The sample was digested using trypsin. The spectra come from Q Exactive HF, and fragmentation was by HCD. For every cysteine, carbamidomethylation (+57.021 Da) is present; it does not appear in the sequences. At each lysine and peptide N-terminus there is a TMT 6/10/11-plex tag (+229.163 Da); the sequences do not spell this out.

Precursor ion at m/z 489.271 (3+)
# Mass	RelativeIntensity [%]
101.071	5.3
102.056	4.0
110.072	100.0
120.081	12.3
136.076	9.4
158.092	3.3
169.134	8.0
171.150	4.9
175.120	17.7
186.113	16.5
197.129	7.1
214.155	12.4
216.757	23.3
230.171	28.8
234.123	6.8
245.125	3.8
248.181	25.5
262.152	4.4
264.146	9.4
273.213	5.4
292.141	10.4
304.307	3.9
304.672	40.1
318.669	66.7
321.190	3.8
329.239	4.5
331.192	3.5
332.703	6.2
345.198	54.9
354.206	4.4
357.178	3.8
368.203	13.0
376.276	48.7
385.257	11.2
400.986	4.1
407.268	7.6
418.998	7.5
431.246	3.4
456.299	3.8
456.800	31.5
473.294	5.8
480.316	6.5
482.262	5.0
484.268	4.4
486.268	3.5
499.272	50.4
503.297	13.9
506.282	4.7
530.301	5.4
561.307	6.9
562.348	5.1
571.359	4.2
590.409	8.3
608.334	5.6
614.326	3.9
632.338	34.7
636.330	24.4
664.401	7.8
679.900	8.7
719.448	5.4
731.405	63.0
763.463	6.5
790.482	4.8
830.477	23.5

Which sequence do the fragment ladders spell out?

The precursor ion (m/z 489.271, charge 3+) has a neutral mass of 1464.791 Da.

From a start of water plus a proton (19.018), the y ions read from the C-terminal end:
y1 175.120: +156.102 = R
y2 262.152: +87.032 = S
y4 503.297: +241.145 = a gap, perhaps L/I + Q
y5 632.338: +129.041 = E
y6 731.405: +99.067 = V
y7 830.477: +99.072 = V
From the last y ion to the whole peptide (MH+): 635.32 = an unresolved gap

b series, N-terminal end first, starting from the mass of a proton (1.007):
b1 345.198: +344.191 = D with the terminal +229.16
b3 499.272: +154.074 = a gap, perhaps G + P
b4 636.330: +137.058 = H

Result: D[154.074]HVVE[241.145]SR, incomplete where a mass is shown.

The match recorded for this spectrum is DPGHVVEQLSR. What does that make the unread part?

- PG: calculated 154.074, observed 154.074
- QL: calculated 241.143, observed 241.145
The peptide's calculated mass is 1464.789 Da.

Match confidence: confident
Ions assigned:
110.072 Imm-H
318.669 b_4 2+
731.405 y_6
345.198 b_1
499.272 b_3
632.338 y_5
230.171 intact tag
636.330 b_4
830.477 y_7
175.120 y_1
503.297 y_4
368.203 b_5 2+
292.141 int. PGH
561.307 y_10 2+
608.334 a_4
101.071 Imm-Q
482.262 b_7 2+
484.268 y_8 2+
262.152 y_2
102.056 Imm-E
614.326 y_5-H2O
245.125 y_2-NH3
357.178 int. VEQ
486.268 y_4-NH3
158.092 y_1-NH3